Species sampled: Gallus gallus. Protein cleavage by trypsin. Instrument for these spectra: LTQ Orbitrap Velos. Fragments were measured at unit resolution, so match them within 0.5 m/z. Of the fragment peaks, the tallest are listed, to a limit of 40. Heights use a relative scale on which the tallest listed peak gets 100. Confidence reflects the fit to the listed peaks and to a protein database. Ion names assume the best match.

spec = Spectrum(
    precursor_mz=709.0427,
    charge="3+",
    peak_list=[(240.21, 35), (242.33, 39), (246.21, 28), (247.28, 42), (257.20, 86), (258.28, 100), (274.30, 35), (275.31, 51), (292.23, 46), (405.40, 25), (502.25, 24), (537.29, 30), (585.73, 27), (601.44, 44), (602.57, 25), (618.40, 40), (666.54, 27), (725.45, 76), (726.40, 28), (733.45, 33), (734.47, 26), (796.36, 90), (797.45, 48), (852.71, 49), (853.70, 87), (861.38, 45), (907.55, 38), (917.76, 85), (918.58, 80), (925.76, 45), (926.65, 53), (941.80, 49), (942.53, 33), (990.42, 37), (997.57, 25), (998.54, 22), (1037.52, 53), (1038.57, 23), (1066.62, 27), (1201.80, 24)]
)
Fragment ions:
ion	m/z
y2	275.31
y4	537.29
y6	725.45
y7	796.36
y9	1037.52
y16++	917.76
b2	292.23
b3	405.40
b5	618.40
b6	733.45
b10	1201.80
b10++	601.44
b17++	990.42
y2-H2O	257.20
b4-NH3	502.25
y15++ or b7	861.38
y6 iso1	726.40
y7 iso1	797.45
y9 iso1	1038.57
Rank 1: YKLNVDQKVIQAGMFDQK - firm, 99%
PTMs: none
Chemical formula: C95H153N25O28S
Share of listed intensity explained: 50%
Bonds covered: 11 of 17
Precursor neutral mass: 2124.106 Da
Residues whose order the peaks leave open: Y1-K2, N4-V5, Q7-V9, G13-M14, F15-D16